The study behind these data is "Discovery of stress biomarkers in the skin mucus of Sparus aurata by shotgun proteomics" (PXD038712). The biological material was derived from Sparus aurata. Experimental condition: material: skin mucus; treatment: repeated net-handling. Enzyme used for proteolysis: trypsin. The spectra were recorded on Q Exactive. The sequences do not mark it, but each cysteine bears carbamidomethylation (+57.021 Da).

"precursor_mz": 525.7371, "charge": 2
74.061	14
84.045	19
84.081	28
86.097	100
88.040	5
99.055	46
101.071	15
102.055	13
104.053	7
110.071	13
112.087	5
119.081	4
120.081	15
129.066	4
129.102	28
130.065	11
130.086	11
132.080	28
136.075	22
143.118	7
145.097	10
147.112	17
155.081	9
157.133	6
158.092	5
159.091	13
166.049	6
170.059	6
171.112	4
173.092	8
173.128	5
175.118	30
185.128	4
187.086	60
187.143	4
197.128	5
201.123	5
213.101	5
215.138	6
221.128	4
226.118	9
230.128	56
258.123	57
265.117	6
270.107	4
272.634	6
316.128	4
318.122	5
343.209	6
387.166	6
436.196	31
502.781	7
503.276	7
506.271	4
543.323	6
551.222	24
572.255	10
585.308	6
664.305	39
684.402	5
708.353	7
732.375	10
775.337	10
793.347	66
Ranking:
#1 AWELDTCR (confidence 0.99)
Mods: only the fixed ones; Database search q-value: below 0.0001; Order not shown by the fragments: A1-W2, T6-C7
Fragment assignments: {"immonium T": 74.061, "immonium E-H2O": 84.045, "immonium L/I": 86.097, "immonium D": 88.040, "immonium E": 102.055, "immonium R-NH3": 112.087, "y1-NH3": 158.092, "immonium W": 159.091, "y1": 175.118, "a2": 230.128, "b2": 258.123, "internal WE": 316.128, "y2-NH3": 318.122, "b3": 387.166, "y3": 436.196, "y4": 551.222, "y5": 664.305, "y6-H2O": 775.337, "y6": 793.347}